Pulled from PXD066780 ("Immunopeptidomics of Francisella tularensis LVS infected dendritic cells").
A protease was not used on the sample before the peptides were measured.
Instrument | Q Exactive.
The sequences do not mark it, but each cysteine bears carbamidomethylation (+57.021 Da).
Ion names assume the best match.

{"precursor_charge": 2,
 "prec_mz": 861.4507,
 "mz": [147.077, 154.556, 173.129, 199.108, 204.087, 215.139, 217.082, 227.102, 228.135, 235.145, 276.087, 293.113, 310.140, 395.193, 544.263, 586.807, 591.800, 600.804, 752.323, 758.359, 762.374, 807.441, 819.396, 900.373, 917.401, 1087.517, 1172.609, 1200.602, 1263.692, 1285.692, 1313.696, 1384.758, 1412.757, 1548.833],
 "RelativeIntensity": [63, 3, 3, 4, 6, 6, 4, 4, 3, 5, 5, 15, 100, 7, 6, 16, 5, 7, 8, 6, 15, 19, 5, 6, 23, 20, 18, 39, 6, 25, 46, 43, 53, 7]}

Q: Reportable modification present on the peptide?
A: No modifications to list.

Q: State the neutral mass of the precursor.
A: In daltons, 1720.887, from (m/z − 1.00728) × 2.

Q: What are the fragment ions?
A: 147.077 = y1 | 310.140 = y2 | 1263.692 = y11 | 217.082 = b2 | 762.374 = b6 | 819.396 = b7 | 1087.517 = b10 | 544.263 = b10^2 | 1200.602 = b11 | 600.804 = b11^2 | 1313.696 = b12 | 1412.757 = b13 | 293.113 = y2-17 | 591.800 = b11-18^2 | 1172.609 = a11 | 1285.692 = a12 | 1384.758 = a13 | 215.139 = internal TI

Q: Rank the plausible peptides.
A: DTIEFRGPNGLLVYQ, firm, 99%